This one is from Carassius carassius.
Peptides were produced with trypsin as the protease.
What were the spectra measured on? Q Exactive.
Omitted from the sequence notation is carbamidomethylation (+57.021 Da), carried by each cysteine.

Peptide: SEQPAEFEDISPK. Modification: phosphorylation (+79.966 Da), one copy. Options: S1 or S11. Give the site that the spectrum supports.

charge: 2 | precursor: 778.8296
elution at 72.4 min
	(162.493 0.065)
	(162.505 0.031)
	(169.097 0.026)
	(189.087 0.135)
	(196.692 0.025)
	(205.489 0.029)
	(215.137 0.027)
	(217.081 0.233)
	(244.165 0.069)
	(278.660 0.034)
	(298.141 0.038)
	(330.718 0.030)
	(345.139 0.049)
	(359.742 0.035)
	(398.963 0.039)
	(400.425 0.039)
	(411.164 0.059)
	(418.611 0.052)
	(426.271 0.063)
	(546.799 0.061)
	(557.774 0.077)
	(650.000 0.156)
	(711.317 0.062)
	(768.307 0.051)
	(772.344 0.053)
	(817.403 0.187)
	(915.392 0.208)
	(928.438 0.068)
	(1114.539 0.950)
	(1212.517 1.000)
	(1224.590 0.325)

Site assignment: S11 (SEQPAEFEDIS[Phospho]PK). The assignment to S11 agrees with b(2) at 217.081, y(7) at 915.392 and y(10) at 1212.517, while the assignment to S1 does not.

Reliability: 99%
Ions assigned:
169.097  int(PA)
189.087  a(2)
217.081  b(2)
244.165  y(2)
298.141  int(PAE)
345.139  b(3)
411.164  y(3)
426.271  y(4)-98
557.774  y(10)-98^2
817.403  y(7)-98
915.392  y(7)
1114.539  y(10)-98
1212.517  y(10)